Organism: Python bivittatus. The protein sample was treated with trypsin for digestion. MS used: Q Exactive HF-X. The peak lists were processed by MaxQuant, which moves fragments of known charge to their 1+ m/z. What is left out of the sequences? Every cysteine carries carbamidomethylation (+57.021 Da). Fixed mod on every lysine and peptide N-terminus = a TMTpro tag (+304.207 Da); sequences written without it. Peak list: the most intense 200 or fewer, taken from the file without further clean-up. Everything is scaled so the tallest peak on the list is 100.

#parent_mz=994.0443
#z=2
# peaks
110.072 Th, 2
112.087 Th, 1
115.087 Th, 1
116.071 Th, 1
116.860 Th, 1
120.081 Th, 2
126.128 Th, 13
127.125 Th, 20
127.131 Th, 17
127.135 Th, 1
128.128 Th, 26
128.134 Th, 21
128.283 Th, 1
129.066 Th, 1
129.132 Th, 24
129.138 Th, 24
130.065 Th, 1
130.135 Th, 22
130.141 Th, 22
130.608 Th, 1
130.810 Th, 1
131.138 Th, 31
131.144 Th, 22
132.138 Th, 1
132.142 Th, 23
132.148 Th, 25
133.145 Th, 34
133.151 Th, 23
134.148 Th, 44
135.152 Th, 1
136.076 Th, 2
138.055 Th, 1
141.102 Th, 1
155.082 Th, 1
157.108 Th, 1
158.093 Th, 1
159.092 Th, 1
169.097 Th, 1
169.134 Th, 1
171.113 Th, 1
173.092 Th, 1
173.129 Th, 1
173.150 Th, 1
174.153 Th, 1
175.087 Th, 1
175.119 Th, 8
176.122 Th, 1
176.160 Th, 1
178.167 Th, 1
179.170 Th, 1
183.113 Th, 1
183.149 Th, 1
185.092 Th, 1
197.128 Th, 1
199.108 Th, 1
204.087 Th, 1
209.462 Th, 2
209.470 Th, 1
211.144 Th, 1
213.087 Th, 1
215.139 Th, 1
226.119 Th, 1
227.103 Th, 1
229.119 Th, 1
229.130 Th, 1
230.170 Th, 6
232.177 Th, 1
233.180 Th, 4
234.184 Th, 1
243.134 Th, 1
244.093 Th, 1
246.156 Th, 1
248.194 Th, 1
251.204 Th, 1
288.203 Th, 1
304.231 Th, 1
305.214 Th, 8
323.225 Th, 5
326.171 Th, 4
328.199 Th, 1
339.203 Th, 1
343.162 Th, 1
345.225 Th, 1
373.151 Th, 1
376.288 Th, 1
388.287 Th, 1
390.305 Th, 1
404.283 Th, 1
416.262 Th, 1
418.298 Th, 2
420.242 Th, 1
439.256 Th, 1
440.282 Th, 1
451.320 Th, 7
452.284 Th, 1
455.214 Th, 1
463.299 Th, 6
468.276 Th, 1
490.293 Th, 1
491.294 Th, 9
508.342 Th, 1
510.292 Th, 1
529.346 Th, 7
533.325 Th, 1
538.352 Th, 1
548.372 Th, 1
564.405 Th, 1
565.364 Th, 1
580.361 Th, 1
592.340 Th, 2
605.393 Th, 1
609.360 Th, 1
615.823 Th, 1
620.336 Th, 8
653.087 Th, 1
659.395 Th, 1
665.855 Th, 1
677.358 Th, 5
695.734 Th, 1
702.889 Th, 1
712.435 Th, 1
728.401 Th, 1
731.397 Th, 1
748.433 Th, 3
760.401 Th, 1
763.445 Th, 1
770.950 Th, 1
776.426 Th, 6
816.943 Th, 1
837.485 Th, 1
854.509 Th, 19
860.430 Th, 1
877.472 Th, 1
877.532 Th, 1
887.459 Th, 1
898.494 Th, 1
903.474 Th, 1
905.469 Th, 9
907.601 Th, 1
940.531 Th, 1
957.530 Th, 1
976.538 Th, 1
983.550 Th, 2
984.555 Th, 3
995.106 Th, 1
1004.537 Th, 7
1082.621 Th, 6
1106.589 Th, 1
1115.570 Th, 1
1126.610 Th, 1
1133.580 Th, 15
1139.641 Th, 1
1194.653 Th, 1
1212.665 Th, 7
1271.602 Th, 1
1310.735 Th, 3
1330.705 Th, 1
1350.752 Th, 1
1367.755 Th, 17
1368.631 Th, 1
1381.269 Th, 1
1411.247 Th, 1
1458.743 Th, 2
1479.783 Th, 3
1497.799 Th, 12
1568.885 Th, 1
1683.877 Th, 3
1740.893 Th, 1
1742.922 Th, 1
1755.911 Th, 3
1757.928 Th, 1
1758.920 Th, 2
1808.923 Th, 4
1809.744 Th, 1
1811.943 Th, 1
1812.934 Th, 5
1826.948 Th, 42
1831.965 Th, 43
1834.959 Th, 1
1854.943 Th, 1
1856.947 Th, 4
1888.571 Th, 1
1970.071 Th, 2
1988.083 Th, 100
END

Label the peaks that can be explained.
175.119 -> y1 +R, 246.156 -> y2 +A, 345.225 -> y3 +V, 416.262 -> y4 +A, 529.346 -> y5 +L, 854.509 -> y8 +PVQ(+0.98), 983.550 -> y9 +E, 1082.621 -> y10 +V, 1310.735 -> y12 +VE, 1367.755 -> y13 +G, 491.294 -> b1 +W, 620.336 -> b2 +E, 677.358 -> b3 +G, 776.426 -> b4 +V, 905.469 -> b5 +E, 1004.537 -> b6 +V, 1133.580 -> b7 +E, 1458.743 -> b10 +PVQ(+0.98), 157.108 -> y1-H2O, 158.093 -> y1-NH3, 229.130 -> y2-NH3, 328.199 -> y3-NH3, 837.485 -> y8-NH3, 887.459 -> b5-H2O, 1115.570 -> b7-H2O, 463.299 -> a1, 592.340 -> a2, 748.433 -> a4, 877.472 -> a5, 976.538 -> a6, 326.171 -> internal VEP, 439.256 -> internal PVQ(+0.98)L, 455.214 -> internal EVEP, 510.292 -> internal PVQ(+0.98)LA, 609.360 -> internal PVQ(+0.98)LAV, 112.087 -> imm(R-NH3), 159.092 -> imm(W), 305.214 -> cleaved tag, 126.128 -> reporter, 127.125 -> reporter, 127.131 -> reporter, 127.135 -> reporter, 128.128 -> reporter, 128.134 -> reporter, 129.132 -> reporter, 129.138 -> reporter, 130.135 -> reporter, 130.141 -> reporter, 131.138 -> reporter, 131.144 -> reporter, 132.138 -> reporter, 132.142 -> reporter, 132.148 -> reporter, 133.145 -> reporter, 133.151 -> reporter, 134.148 -> reporter, 135.152 -> reporter, 176.122 -> y1+i

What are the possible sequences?
#1 WEGVEVEPVQ(+0.98)LAVAR	very likely